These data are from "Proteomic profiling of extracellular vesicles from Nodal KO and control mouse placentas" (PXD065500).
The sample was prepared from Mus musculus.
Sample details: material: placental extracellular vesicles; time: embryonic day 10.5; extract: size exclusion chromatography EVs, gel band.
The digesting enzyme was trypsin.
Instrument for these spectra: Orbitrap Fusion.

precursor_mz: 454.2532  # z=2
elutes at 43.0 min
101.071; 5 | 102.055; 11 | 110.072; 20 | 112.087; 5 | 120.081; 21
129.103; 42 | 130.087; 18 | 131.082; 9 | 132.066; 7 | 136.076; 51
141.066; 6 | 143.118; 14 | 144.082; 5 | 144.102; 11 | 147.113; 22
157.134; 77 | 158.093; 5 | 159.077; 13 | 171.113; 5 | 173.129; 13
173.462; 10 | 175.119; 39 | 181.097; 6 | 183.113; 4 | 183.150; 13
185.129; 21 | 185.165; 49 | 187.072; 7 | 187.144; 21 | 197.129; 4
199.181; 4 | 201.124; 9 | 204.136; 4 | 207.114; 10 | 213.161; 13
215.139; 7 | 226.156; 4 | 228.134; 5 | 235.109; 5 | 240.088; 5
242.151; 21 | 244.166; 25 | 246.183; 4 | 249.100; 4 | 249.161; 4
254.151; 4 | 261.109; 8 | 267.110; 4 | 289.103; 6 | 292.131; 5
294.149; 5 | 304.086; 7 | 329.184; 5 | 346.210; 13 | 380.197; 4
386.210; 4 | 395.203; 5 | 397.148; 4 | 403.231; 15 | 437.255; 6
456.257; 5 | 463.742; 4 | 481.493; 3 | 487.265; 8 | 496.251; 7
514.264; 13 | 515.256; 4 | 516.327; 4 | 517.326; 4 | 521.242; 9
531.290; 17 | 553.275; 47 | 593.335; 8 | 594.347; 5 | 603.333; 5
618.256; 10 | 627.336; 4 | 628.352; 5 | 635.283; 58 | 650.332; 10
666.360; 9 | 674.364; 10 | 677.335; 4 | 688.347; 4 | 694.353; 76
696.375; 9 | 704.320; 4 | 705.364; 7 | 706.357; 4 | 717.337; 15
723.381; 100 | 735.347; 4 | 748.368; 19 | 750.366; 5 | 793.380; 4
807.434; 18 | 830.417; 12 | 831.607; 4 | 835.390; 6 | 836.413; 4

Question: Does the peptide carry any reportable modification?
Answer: No, there is none to report.

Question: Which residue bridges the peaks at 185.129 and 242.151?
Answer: Peak-to-peak difference 57.022; matches glycine (G), residue mass 57.021.

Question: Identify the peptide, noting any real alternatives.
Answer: {"AIGLGTYGR": "near certain, 99%"}

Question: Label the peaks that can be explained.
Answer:
  112.09 immonium R-NH3
  136.08 immonium Y
  157.13 a2
  158.09 y1-NH3
  175.12 y1
  185.13 b2
  228.13 int. GLG
  242.15 b3
  329.18 int. GLGT
  395.20 y3
  496.25 y4
  553.28 y5
  666.36 y6
  705.36 y7-H2O
  706.36 y7-NH3
  723.38 y7

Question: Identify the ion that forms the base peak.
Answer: Ion: y7. m/z: 723.381. Corresponds to the last 7 residues (GLGTYGR), charge 1+.

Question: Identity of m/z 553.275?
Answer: Peak m/z 553.275 -> y5: the last 5 residues (GTYGR), charge 1+.

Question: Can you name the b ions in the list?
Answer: b2 and b3.

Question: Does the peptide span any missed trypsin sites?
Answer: No, none.